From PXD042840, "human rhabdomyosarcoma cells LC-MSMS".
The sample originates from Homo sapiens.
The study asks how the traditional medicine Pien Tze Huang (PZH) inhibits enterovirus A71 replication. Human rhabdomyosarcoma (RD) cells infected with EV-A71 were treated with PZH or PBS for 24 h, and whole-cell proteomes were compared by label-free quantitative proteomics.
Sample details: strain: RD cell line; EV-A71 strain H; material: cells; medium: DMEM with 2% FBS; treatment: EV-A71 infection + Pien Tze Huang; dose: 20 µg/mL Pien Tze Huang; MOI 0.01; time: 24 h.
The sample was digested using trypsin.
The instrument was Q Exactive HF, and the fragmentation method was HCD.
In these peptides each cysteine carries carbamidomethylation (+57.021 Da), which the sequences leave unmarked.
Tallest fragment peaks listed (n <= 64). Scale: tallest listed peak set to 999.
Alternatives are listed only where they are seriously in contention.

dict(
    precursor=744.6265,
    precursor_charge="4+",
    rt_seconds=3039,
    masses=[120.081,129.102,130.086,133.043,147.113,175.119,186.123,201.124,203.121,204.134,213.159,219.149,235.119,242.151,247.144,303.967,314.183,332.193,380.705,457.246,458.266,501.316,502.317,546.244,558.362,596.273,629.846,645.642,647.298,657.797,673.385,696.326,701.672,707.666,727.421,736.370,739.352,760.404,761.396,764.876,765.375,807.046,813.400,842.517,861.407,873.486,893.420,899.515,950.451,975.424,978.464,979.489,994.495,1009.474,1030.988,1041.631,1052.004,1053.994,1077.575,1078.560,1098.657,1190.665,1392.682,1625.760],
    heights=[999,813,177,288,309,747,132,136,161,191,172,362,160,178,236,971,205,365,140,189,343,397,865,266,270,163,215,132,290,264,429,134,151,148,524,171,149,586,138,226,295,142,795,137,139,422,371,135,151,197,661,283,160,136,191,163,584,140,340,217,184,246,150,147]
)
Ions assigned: 120.081 -> Imm-F | 129.102 -> y1-H2O | 130.086 -> y1-NH3 | 133.043 -> Imm-C(cam) | 147.113 -> y1 | 186.123 -> b3-H2O++ | 204.134 -> y2 | 235.119 -> int. PH | 242.151 -> int. IQ | 314.183 -> y3-H2O | 332.193 -> y3 | 380.705 -> b6++ | 458.266 -> y8++ | 558.362 -> y5 | 673.385 -> y6 | 701.672 -> y18+++ | 760.404 -> b6 | 764.876 -> y13++ | 765.375 -> y13++ 13C | 813.400 -> y14++ | 873.486 -> b7 | 893.420 -> y15++ | 978.464 -> y17++ | 1030.988 -> b17++ | 1052.004 -> y18++ | 1077.575 -> b9 | 1190.665 -> b10
Putative peptide: KFIQENIFGICPHMTEDNKDLIQGK (prob. 0.99)
Mods: only the fixed ones | Theoretical neutral mass: 2974.4681 Da | Share of listed intensity explained: 51% | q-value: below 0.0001 | From protein: Protein disulfide-isomerase A3 (PDIA3, P30101) | Protein positions: 234-258 | Protein's organism: Homo sapiens